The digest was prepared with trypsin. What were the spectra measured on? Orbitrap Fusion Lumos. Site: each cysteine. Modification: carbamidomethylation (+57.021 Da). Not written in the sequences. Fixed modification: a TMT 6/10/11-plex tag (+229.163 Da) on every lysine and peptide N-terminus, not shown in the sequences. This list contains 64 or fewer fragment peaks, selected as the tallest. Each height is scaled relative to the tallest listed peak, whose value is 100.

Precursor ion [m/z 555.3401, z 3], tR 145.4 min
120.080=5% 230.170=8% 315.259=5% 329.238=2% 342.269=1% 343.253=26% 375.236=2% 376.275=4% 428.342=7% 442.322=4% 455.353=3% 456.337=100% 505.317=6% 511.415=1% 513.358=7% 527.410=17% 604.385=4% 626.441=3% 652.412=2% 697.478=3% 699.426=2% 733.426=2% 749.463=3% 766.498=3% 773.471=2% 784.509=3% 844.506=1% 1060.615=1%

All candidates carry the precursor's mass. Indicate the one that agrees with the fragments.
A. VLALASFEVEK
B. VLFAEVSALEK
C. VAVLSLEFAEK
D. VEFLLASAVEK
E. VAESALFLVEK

Choose A, VLALASFEVEK. Matched fragment ions of the b and y series: 11 for A, 4 for B, 3 for C, 5 for D and 5 for E.

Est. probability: 99%
Labelled peaks:
m/z 120.080: imm(F)
m/z 230.170: cleaved tag
m/z 329.238: b1
m/z 376.275: y1
m/z 442.322: b2
m/z 505.317: y2
m/z 513.358: b3
m/z 604.385: y3
m/z 626.441: b4
m/z 697.478: b5
m/z 733.426: y4
m/z 766.498: b6-H2O
m/z 784.509: b6
m/z 1060.615: b8